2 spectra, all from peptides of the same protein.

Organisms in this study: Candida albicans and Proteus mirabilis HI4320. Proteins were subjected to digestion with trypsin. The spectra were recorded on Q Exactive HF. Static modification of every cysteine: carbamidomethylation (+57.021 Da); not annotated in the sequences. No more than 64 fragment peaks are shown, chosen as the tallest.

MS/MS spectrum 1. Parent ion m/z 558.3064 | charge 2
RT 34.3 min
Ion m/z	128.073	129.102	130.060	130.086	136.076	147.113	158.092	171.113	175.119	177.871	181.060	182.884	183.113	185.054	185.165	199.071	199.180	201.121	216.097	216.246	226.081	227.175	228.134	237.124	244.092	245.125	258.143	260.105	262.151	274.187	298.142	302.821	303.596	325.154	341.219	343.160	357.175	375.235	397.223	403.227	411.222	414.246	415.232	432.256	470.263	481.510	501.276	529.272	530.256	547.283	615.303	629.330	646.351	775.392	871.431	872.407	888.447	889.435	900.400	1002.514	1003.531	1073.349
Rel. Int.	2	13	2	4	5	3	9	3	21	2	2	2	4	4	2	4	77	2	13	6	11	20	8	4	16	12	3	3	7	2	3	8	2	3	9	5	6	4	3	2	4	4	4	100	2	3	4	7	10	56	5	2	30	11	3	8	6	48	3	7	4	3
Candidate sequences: {"IINEVN[Deamidated]GISR": "99%"}
Peak labels: {"y1-NH3": 158.092, "GI internal": 171.113, "y1": 175.119, "IS-H2O internal": 183.113, "a2": 199.180, "IS internal": 201.121, "NE-CO internal": 216.097, "NE-H2O internal": 226.081, "b2": 227.175, "IN internal": 228.134, "NE internal": 244.092, "y2-NH3": 245.125, "GIS internal": 258.143, "y2": 262.151, "b3": 341.219, "NEV internal": 343.160, "INE internal": 357.175, "y3": 375.235, "y4-H2O": 414.246, "y4-NH3": 415.232, "y4": 432.256, "b4": 470.263, "y5-H2O": 529.272, "y5-NH3": 530.256, "y5": 547.283, "y6-NH3": 629.330, "y6": 646.351, "y7": 775.392, "y8-H2O": 871.431, "y8-NH3": 872.407, "y8": 889.435, "y9": 1002.514}

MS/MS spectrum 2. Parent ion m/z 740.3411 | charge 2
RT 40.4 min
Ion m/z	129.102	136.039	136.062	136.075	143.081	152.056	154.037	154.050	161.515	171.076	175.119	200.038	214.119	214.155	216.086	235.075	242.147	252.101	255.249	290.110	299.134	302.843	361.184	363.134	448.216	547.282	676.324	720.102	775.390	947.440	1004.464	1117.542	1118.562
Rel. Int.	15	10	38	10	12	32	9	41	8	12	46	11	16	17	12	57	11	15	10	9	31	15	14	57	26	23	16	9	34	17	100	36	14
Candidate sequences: {"SM[Oxidation]QLGGDVEVSGER": "99%"}
Peak labels: {"b2-CH4SO": 171.076, "y1": 175.119, "QL-CO internal": 214.155, "b2": 235.075, "QL internal": 242.147, "b3-CH4SO": 299.134, "y3": 361.184, "b3": 363.134, "y4": 448.216, "y5": 547.282, "y6": 676.324, "y7": 775.390, "y9": 947.440, "y10": 1004.464, "y11": 1117.542}

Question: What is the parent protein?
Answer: GMP synthase [glutamine-hydrolyzing] (guaA, B4EY59, Proteus mirabilis).

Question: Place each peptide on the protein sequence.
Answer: SMQLGGDVEVSGER (93-106), IINEVNGISR (500-509).

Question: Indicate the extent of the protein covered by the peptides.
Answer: Sequence coverage is 5% (24 of 525 residues).